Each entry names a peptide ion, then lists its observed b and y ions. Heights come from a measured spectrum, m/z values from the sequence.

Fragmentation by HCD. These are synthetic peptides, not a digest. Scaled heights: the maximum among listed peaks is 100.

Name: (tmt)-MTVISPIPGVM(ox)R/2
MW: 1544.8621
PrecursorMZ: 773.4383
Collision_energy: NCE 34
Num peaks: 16
175.119 43 y_1
361.211 83 b_1
462.258 74 b_2
561.327 100 b_3
575.297 12 y_5
674.411 78 b_4
761.443 77 b_5
785.434 16 y_7
858.496 4 b_6
872.466 14 y_8
971.580 59 b_7
985.550 10 y_9
1084.618 3 y_10
1125.654 3 b_9
1185.666 9 y_11
1224.722 6 b_10

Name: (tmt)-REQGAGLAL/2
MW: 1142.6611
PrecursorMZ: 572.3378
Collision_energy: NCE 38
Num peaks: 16
132.102 25 y_1
203.139 34 y_2
350.701 4 b_4 2+
386.219 8 b_5 2+
386.271 5 b_1
414.730 69 b_6 2+
471.272 100 b_7 2+
506.790 67 b_8 2+
515.314 7 b_2
629.362 1 y_7
643.372 2 b_3
700.394 3 b_4
771.431 5 b_5
828.453 36 b_6
941.537 18 b_7
1012.574 6 b_8

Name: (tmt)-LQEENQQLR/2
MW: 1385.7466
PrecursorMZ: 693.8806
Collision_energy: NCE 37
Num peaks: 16
175.119 100 y_1
288.203 11 y_2
343.254 61 b_1
416.262 8 y_3
471.313 44 b_2
544.320 10 y_4
600.355 43 b_3
658.363 35 y_5
729.398 51 b_4
787.406 25 y_6
843.441 37 b_5
916.448 20 y_7
971.500 31 b_6
1044.507 38 y_8
1099.558 26 b_7
1212.642 21 b_8

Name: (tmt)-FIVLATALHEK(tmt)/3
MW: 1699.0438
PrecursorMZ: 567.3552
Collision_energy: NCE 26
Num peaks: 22
321.692 100 y_3 2+
376.276 33 y_1
378.234 28 y_4 2+
413.753 13 y_5 2+
490.323 3 b_2
499.795 3 y_7 2+
505.318 79 y_2
556.337 3 y_8 2+
589.391 11 b_3
598.374 45 b_9 2+
605.871 3 y_9 2+
642.377 84 y_3
662.414 5 y_10 2+
662.895 33 b_10 2+
702.475 11 b_4
755.461 15 y_4
773.512 16 b_5
826.498 4 y_5
874.560 8 b_6
945.597 23 b_7
998.583 1 y_7
1058.681 29 b_8

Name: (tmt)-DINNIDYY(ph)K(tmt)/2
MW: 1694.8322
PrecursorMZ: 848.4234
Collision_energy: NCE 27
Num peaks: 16
345.197 16 b_1
376.276 8 y_1
458.281 12 b_2
572.324 7 b_3
619.305 5 y_2
686.367 9 b_4
782.369 33 y_3
799.451 100 b_5
897.396 16 y_4
914.478 29 b_6
1010.480 3 y_5
1077.541 2 b_7
1124.523 4 y_6
1238.566 5 y_7
1320.571 2 b_8
1351.650 5 y_8

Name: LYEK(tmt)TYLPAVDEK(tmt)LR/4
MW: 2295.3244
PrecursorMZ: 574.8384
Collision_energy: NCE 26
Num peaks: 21
175.119 1 y_1
277.155 7 b_2
382.231 4 b_4 2+
386.234 9 y_8 3+
387.755 4 y_4 2+
406.197 1 b_3
432.755 3 b_5 2+
514.287 5 b_6 2+
530.322 3 y_7 2+
570.829 6 b_7 2+
578.848 100 y_8 2+
631.052 11 y_12 3+
635.390 47 y_9 2+
674.066 24 y_13 3+
716.922 13 y_10 2+
728.421 7 y_14 3+
763.455 3 b_4
767.446 12 y_11 2+
864.503 3 b_5
1027.566 2 b_6
1140.650 1 b_7

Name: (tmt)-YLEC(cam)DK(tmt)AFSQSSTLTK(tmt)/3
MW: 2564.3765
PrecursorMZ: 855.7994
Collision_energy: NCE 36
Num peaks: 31
376.276 100 y_1
393.234 58 b_1
477.323 65 y_2
506.318 38 b_2
590.407 31 y_3
634.341 27 b_6 2+
635.360 38 b_3
669.860 46 b_7 2+
691.455 31 y_4
743.394 42 b_8 2+
778.487 35 y_5
786.910 31 b_9 2+
828.490 100 y_11 2+
850.940 38 b_10 2+
865.519 54 y_6
886.004 12 y_12 2+
894.456 23 b_11 2+
910.418 96 b_5
937.972 19 b_12 2+
966.019 27 y_13 2+
988.495 23 b_13 2+
993.578 27 y_7
1030.540 19 y_14 2+
1045.037 19 b_14 2+
1080.610 50 y_8
1087.082 42 y_15 2+
1095.561 19 b_15 2+
1227.678 31 y_9
1298.715 23 y_10
1338.713 8 b_7
1485.781 8 b_8

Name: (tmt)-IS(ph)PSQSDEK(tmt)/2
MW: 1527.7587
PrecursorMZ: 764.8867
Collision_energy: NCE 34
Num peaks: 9
343.254 32 b_1
376.276 48 y_1
505.318 62 y_2
510.253 20 b_2
620.345 11 y_3
707.377 51 y_4
835.436 9 y_5
922.468 8 y_6
1019.521 100 y_7

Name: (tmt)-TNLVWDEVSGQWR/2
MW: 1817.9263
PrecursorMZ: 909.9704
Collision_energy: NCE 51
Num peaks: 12
175.119 44 y_1
331.218 53 b_1
361.198 8 y_2
445.261 100 b_2
489.257 2 y_3
546.278 4 y_4
558.345 48 b_3
633.310 3 y_5
657.413 18 b_4
732.379 3 y_6
861.421 4 y_7
958.520 6 b_6